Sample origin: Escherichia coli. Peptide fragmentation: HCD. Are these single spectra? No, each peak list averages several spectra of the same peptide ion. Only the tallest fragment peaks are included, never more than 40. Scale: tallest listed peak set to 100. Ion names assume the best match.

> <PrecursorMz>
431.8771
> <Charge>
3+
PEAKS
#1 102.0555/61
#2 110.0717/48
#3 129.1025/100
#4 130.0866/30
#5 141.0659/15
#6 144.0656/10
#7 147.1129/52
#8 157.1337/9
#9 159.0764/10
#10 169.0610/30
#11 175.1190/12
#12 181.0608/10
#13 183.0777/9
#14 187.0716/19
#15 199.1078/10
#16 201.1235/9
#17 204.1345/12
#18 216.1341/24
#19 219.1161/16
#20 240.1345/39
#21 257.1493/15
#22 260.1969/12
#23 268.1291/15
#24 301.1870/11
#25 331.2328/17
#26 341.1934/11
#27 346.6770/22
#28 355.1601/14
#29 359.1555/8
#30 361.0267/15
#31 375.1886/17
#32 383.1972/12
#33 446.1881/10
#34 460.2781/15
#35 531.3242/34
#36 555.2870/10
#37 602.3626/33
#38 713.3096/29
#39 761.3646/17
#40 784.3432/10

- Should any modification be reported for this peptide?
  Yes, the peptide is modified: dioxidation on K5.

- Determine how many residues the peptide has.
  12 residues.

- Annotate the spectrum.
  129.1025 y1-H2O; 102.0555 a1; 147.1129 y1; 169.0610 b2-H2O; 130.0866 y1-NH3; 187.0716 b2; 761.3646 y7; 331.2328 y3; 268.1291 b3-H2O; 460.2781 y4; 355.1601 b4-H2O; 260.1969 y2; 159.0764 a2

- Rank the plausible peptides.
  EGVSK(+31.99)DDAEALK
Reliability: very high, 99%